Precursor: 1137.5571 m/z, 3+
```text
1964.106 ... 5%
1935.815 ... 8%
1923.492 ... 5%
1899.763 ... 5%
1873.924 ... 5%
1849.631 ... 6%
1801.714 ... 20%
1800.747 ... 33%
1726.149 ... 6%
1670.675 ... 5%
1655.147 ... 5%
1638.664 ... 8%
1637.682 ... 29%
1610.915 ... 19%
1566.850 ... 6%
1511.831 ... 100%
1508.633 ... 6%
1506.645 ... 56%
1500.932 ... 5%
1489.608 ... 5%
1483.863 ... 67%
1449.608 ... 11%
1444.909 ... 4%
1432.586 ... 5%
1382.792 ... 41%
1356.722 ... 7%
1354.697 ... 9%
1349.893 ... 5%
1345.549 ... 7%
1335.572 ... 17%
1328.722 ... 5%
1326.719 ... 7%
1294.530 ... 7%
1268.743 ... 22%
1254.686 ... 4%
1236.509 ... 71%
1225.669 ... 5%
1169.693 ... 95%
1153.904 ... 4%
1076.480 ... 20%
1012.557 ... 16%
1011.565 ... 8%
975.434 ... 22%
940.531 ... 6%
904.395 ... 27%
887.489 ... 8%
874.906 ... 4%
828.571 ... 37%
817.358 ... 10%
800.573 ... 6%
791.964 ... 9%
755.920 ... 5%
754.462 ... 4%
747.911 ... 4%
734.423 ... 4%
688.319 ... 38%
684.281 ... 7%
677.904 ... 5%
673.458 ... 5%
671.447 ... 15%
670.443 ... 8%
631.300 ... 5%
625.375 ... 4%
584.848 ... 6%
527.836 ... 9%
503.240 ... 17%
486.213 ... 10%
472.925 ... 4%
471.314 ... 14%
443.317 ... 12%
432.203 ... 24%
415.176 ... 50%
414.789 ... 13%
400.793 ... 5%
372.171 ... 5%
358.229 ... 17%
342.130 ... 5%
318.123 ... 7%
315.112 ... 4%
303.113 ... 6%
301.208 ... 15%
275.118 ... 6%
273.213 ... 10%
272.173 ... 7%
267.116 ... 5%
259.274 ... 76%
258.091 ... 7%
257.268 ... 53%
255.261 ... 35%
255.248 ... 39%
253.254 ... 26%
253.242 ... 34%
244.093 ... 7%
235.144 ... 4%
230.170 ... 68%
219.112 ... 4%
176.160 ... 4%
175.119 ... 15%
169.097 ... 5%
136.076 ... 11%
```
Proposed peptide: (tmt)-AGIK(tmt)PEDVNEVYMGNVC(cam)TASEGQAPC(cam)R, probability 0.99
Calculated monoisotopic mass: 3409.6470 Da | Error: +0.7 ppm | Matched intensity: 54% | Bonds covered: 22 of 26 | Neutral mass: 3409.649 Da | Order taken from the database: P5-E6, V8-N9, E10-V11, P25-C26
Peak identities: y1 = 175.119 | y3 = 432.203 | y4 = 503.240 | y5 = 631.300 | y6 = 688.319 | y7 = 817.358 | y8 = 904.395 | y9 = 975.434 | y10 = 1076.480 | y11 = 1236.509 | y12 = 1335.572 | y13 = 1449.608 | y14 = 1506.645 | y15 = 1637.682 | y16 = 1800.747 | b1 = 301.208 | b2 = 358.229 | b3 = 471.314 | b4 = 828.571 | b4^2+ = 414.789 | b6^2+ = 527.836 | b7 = 1169.693 | b9 = 1382.792 | b11 = 1610.915 | b12^2+ = 887.489 | y2-NH3 = 318.123 | y3-NH3 = 415.176 | y4-NH3 = 486.213 | y13-NH3 = 1432.586 | y14-NH3 = 1489.608 | b10-NH3^2+ = 747.911 | a1 = 273.213 | a3 = 443.317 | a4 = 800.573 | internal AP = 169.097 | internal NE = 244.093 | internal PC(cam) = 258.091 | internal MGN = 303.113 | internal PED = 342.130 | internal PEDVNE = 684.281 | immonium Y = 136.076 | whole tag = 230.170

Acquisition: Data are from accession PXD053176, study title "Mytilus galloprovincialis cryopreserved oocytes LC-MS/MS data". Species of origin: Mytilus galloprovincialis. Conditions of this sample: material: oocytes; multiplexed conditions: seawater control, DMSO 1.5 M, ethylene glycol 1.5 M, each cryoprotectant with flash freezing or monitored slow freezing; fraction: 4. Enzyme used for proteolysis: trypsin. Instrument of acquisition: LTQ Orbitrap Elite.